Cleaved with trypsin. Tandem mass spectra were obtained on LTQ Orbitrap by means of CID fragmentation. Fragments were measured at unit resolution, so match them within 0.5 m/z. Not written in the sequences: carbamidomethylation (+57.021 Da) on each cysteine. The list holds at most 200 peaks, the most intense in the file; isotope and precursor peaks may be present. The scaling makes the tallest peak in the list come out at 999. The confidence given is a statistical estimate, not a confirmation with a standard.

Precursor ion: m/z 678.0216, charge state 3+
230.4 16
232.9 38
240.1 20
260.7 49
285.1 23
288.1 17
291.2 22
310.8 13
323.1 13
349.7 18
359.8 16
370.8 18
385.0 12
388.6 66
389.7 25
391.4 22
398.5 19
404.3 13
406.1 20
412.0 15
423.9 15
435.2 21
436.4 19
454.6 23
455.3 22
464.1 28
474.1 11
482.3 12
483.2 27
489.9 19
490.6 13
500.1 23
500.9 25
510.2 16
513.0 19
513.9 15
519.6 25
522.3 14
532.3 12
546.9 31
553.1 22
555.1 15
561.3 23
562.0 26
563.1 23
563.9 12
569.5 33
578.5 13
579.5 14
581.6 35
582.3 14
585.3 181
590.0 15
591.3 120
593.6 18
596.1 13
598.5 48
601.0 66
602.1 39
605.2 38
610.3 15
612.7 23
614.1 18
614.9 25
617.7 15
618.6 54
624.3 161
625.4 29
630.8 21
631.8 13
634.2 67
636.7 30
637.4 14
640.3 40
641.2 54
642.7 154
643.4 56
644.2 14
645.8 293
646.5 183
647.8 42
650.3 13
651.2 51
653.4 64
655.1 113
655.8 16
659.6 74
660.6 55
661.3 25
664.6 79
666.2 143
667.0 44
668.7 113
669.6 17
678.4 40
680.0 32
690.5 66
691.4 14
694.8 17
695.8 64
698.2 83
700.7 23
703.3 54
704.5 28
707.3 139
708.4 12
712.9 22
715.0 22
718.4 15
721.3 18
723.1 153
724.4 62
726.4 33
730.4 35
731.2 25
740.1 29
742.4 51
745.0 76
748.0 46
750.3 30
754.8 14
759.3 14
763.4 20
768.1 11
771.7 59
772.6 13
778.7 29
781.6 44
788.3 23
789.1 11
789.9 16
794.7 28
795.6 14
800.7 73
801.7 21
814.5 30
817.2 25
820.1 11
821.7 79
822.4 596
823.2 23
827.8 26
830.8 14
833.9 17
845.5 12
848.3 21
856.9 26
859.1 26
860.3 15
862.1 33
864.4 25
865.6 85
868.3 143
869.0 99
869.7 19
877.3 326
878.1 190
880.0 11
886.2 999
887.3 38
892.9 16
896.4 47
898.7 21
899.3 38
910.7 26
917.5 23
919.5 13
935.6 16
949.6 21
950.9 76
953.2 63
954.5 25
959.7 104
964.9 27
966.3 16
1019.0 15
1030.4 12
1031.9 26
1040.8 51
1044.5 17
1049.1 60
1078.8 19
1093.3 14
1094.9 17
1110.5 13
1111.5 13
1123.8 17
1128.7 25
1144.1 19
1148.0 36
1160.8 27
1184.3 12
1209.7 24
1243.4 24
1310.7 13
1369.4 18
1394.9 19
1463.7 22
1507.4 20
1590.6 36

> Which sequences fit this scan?
IFQTEEPTHLLVAFDSGK
Conf.: near certain

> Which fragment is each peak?
mz,ion
291.2,y3
585.3,y11-H2O^2 or y16-H2O^3
591.3,a5 or y16^3
624.3,y6
625.4,y6 isotope
642.7,y12^2
646.5,b11-H2O^2
655.1,b11^2
707.3,y13^2
822.4,y15^2
877.3,y16-H2O^2
886.2,y16^2
949.6,y9
959.7,y17^2

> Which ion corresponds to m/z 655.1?
The peak at m/z 655.1 is assigned to b11^2, which represents the first 11 residues (IFQTEEPTHLL), charge 2+.

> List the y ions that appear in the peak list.
y3, y6, y9, y12, y13, y15, y16 and y17.